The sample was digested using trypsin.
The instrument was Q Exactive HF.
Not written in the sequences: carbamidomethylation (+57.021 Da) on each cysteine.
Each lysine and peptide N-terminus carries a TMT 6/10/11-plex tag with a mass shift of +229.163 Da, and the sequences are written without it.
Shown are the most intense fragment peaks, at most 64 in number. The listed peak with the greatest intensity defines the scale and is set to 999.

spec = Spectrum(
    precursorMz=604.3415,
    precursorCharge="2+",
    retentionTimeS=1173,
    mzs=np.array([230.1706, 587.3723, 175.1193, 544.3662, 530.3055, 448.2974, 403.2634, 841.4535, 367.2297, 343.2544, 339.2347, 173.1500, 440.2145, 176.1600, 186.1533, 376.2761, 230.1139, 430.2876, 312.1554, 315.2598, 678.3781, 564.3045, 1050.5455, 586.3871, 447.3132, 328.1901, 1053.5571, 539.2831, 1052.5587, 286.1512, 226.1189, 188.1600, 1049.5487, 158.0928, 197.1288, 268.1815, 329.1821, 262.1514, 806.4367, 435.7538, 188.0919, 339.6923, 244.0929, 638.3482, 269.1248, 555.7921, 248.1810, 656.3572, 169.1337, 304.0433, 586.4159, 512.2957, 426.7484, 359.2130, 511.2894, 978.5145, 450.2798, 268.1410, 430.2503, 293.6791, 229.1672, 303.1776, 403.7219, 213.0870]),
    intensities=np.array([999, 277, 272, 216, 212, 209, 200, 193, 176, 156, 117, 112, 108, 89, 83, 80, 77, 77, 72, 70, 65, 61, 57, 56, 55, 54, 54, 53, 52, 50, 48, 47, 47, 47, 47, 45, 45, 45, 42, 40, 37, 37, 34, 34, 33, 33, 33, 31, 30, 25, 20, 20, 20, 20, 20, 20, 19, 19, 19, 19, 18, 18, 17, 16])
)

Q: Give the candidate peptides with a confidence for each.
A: HPVDQVQR
Chance of being right: 99%

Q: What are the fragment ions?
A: 158.0928 is y1-NH3; 175.1193 is y1; 230.1706 is tag ion; 286.1512 is y2-NH3; 303.1776 is y2; 312.1554 is int(PVD); 339.2347 is a1; 339.6923 is b4++; 367.2297 is b1; 403.7219 is b5++; 440.2145 is int(PVDQ); 512.2957 is y4-H2O; 530.3055 is y4; 539.2831 is int(PVDQV); 678.3781 is b4; 806.4367 is b5; 841.4535 is y7

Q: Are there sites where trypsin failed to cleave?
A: Missed sites: 0.

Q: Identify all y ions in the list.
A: y1, y2, y4 and y7.

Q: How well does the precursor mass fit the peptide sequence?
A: The theoretical value, m/z 604.3409, yields a relative error of +1.0 ppm.

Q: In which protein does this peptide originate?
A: Haptoglobin (Hp, Q61646), residues 95 to 102.